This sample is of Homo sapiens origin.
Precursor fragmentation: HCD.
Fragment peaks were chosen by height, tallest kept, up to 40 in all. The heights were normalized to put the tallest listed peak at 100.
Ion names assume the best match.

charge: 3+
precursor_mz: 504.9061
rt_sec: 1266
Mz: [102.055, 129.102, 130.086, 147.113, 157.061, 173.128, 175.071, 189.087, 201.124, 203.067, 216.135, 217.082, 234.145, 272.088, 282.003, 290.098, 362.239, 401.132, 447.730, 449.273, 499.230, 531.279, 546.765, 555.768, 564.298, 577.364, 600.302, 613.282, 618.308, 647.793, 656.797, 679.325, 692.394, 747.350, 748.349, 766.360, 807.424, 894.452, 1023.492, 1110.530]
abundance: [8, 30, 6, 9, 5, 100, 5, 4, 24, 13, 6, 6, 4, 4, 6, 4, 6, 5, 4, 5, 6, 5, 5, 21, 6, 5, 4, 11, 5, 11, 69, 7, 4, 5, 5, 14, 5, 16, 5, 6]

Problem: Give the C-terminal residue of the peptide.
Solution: K, that is, lysine.

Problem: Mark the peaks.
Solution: 147.113 -> y1+ +K | 362.239 -> y3+ +SK | 577.364 -> y5+ +SK | 692.394 -> y6+ +D | 807.424 -> y7+ +D | 894.452 -> y8+ +S | 447.730 -> y8++ | 1023.492 -> y9+ +E | 1110.530 -> y10+ +S | 555.768 -> y10++ | 613.282 -> y11++ +D | 656.797 -> y12++ +S | 201.124 -> b2+ +SL | 129.102 -> y1-H2O+ | 130.086 -> y1-NH3+ | 546.765 -> y10-H2O++ | 647.793 -> y12-H2O++ | 173.128 -> a2+ | 499.230 -> precursor-NH3+++ | 175.071 -> SD-CO internal | 189.087 -> SE-CO internal | 203.067 -> SD internal | 216.135 -> SK internal | 217.082 -> SE internal | 272.088 -> SDS-H2O internal | 290.098 -> SDS internal | 102.055 -> E immonium

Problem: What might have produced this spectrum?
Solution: SLSDSESDDSKSKK [confident, 98%]